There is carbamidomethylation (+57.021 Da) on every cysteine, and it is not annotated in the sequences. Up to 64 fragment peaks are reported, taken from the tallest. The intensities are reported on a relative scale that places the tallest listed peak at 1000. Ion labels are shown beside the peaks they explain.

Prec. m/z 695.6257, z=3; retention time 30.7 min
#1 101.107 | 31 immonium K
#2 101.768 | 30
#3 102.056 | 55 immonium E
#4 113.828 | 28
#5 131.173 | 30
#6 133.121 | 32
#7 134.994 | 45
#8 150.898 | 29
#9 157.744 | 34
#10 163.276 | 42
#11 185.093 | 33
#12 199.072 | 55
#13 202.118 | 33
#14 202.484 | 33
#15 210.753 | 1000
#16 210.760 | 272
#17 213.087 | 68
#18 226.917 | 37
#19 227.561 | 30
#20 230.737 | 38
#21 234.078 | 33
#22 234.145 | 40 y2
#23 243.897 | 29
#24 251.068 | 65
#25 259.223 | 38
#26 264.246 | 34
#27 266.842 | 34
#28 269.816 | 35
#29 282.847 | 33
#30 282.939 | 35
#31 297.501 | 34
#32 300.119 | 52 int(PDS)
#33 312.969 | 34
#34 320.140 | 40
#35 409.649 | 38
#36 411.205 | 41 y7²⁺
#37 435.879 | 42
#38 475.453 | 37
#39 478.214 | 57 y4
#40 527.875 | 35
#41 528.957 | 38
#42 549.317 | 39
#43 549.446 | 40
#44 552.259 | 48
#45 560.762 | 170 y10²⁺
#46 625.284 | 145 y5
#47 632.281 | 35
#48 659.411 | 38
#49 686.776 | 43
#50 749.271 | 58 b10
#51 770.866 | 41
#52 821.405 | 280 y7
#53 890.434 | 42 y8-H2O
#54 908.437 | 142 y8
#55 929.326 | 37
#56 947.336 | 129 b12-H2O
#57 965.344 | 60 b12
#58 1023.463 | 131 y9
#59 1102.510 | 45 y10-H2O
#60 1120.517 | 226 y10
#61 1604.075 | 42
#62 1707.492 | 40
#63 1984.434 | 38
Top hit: GSGSGGSGSDSEPDSPVFEDSK [high, 90%]
PTMs: none | Precursor error: +4.7 ppm | Protein: Sterol regulatory element-binding protein 1 (SREBF1, P36956) | Protein positions: 447-468 | Organism: Homo sapiens | Observed mass: 2083.855 Da

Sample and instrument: The sample material stems from Homo sapiens. Recorded for this sample: strain: U2OS; material: cells; extract: SUMO-modified peptides enriched; method: Q Exactive HF, fractionated; fraction: fraction 0. enzyme=trypsin. These are HCD spectra.